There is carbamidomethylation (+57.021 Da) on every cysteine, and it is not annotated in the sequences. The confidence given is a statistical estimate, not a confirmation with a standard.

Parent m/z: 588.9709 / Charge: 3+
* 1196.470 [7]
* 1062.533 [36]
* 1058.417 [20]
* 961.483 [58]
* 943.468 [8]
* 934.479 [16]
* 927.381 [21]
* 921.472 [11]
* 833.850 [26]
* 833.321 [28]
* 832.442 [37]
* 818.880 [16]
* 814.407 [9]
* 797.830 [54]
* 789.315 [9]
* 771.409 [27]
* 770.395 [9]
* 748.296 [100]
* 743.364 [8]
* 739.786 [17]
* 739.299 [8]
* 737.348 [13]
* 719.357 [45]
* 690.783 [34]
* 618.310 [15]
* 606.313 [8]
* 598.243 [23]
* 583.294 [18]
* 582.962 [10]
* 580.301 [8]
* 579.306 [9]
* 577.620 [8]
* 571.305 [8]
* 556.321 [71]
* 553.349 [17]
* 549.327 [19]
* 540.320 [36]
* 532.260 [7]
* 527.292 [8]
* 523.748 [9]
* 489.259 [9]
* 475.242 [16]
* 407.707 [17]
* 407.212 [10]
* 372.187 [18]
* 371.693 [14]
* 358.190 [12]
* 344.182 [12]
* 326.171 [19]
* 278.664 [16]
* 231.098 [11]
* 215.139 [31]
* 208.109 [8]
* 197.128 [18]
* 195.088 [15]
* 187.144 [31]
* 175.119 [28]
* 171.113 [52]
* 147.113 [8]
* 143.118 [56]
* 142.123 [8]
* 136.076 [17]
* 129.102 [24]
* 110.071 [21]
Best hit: QPHLFHAYSQPGVQR
Match confidence: 0.90
Elemental formula: C80H117N25O21
Monoisotopic mass: 1763.8856 Da
Backbone bonds with an ion: 5 of 14
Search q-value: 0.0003
Species: Mus musculus
Observed mass: 1763.891 Da
Order taken from the database: Q1-P2, H3-A7, S9-Q10, P11-Q14
Peak identities: 110.07 is immonium H; 136.08 is immonium Y; 175.12 is y1; 208.11 is b2-H2O; 278.66 is y5^2+; 371.69 is b6-H2O^2+; 372.19 is b6-NH3^2+; 407.21 is b7-H2O^2+; 407.71 is b7-NH3^2+; 532.26 is b9-H2O^2+; 556.32 is y5; 582.96 is precursor-H2O^3+; 583.29 is precursor-NH3^3+; 743.36 is b6-NH3; 770.40 is y13^2+; 771.41 is y7; 814.41 is b7-NH3; 934.48 is y8

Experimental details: Material from Mus musculus was analysed. Conditions of this sample: material: primary myoblasts; genotype: floxed control (Tnf flox); time: 2 days differentiation; extract: nuclear protein fraction. Cleaved with trypsin. Setup: Orbitrap Exploris 480, HCD.